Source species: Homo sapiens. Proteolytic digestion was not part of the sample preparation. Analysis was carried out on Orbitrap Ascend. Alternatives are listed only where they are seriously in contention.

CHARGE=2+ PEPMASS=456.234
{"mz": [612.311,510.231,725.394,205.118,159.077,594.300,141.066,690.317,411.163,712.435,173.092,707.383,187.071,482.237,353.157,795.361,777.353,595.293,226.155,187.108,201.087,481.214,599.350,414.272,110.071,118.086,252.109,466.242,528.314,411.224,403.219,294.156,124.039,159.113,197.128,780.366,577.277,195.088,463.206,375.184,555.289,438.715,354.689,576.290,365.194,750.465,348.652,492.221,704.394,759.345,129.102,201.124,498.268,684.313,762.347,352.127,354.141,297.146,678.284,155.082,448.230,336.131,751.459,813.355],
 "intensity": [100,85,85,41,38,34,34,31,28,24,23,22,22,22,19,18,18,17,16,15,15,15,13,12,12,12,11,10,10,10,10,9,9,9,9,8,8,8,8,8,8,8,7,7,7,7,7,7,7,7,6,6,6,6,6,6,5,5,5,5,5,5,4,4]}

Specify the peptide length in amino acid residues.
A total of 9 residues.

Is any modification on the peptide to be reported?
No reportable modification.

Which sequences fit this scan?
GEIGGHTQI (prob. 0.99)

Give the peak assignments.
imm H (110.07); a2 (159.08); b2 (187.07); internal GGH (252.11); internal GGHT (353.16); y7-NH3++ (354.69); internal IGGH (365.19); y4 (498.27); y5 (555.29); y6-H2O (594.30); y6 (612.31); y7-H2O (707.38); y7 (725.39); b8-H2O (762.35); b8 (780.37)
Further peaks fit a co-eluting peptide: AELANPKAV [z=2] - y1 (118.09); b2 (201.09); y4 (414.27); y5 (528.31); y6 (599.35); y7 (712.44)